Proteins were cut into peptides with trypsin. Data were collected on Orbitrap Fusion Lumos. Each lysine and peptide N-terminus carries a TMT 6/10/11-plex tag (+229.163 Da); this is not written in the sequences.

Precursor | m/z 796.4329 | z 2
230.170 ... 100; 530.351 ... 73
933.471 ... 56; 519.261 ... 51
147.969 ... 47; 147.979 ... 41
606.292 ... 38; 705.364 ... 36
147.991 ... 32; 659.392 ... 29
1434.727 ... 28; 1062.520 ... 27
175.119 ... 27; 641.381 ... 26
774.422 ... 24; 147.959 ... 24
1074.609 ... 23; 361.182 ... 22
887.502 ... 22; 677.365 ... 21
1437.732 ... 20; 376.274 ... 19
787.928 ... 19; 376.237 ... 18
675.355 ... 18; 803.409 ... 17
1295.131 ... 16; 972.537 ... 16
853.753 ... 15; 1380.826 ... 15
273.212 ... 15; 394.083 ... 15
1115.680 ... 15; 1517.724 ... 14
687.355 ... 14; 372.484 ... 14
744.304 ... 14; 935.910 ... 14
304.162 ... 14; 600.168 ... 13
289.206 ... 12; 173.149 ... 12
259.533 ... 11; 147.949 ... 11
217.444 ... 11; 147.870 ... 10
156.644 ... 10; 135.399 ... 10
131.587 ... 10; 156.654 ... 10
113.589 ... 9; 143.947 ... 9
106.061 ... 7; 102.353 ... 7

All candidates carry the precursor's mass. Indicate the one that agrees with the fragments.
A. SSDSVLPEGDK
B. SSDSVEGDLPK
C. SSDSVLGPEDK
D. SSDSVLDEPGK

Choice D, SSDSVLDEPGK. Matched b and y fragment ions: 7 for A, 5 for B, 7 for C and 10 for D.

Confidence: 99%
Peak identities: {"cleaved tag": 230.170, "a1": 289.206, "a2": 376.237, "y1": 376.274, "b3": 519.261, "y3": 530.351, "b4": 606.292, "y4-H2O": 641.381, "y4": 659.392, "a5": 677.365, "b5-H2O": 687.355, "b5": 705.364, "y5": 774.422, "parent-NH3++": 787.928, "y6": 887.502, "b7": 933.471, "b8": 1062.520}